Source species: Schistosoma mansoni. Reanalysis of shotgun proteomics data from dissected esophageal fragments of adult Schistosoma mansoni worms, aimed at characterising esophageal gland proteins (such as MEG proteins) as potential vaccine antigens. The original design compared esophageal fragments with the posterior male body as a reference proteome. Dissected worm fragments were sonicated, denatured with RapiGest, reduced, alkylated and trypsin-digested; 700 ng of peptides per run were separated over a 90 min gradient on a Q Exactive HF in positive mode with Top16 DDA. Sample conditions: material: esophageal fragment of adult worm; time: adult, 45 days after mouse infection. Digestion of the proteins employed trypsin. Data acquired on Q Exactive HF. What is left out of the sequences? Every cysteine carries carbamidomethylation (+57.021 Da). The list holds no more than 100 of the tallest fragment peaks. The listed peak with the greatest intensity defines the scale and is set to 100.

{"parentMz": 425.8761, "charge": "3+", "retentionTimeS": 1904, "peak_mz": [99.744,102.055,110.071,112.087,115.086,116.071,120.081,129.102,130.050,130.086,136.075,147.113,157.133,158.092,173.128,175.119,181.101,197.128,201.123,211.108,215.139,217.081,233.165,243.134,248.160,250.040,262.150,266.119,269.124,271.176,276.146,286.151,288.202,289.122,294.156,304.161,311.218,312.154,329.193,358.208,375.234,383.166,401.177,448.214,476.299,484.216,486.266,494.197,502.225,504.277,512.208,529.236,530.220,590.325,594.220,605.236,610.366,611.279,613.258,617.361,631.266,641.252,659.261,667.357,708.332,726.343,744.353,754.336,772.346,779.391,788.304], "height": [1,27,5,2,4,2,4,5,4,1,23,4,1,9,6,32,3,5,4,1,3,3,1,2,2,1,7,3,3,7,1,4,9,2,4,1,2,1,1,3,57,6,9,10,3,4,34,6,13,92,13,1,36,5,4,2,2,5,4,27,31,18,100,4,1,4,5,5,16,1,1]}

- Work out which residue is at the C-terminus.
  Arginine, symbol R.

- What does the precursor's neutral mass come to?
  1274.606 Da, i.e. (m/z − 1.00728) × 3.

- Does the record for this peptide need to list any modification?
  Nope.

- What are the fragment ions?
  m/z 175.12: y(1)
m/z 288.20: y(2)
m/z 375.23: y(3)
m/z 504.28: y(4)
m/z 617.36: y(5)
m/z 286.15: b(2)
m/z 401.18: b(3)
m/z 530.22: b(4)
m/z 659.26: b(5)
m/z 772.35: b(6)
m/z 158.09: y(1)-NH3
m/z 271.18: y(2)-NH3
m/z 358.21: y(3)-NH3
m/z 486.27: y(4)-H2O
m/z 269.12: b(2)-NH3
m/z 383.17: b(3)-H2O
m/z 512.21: b(4)-H2O
m/z 641.25: b(5)-H2O
m/z 754.34: b(6)-H2O
m/z 102.06: a(1)
m/z 502.23: a(4)
m/z 631.27: a(5)
m/z 744.35: a(6)
m/z 173.13: int(SL-CO)
m/z 201.12: int(SL)
m/z 215.14: int(EL-CO)
m/z 217.08: int(ES)
m/z 243.13: int(EL)
m/z 112.09: Imm-R-NH3

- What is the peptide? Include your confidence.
    ERDEELESLR (confidence 99%)
Likely interfering peptide: GVHPIYYGESR, 3+, precursor 426.55. Ions: y(2) 262.15, b(3) 294.16, y(4) 448.21, y(5) 611.28, b(6) 667.36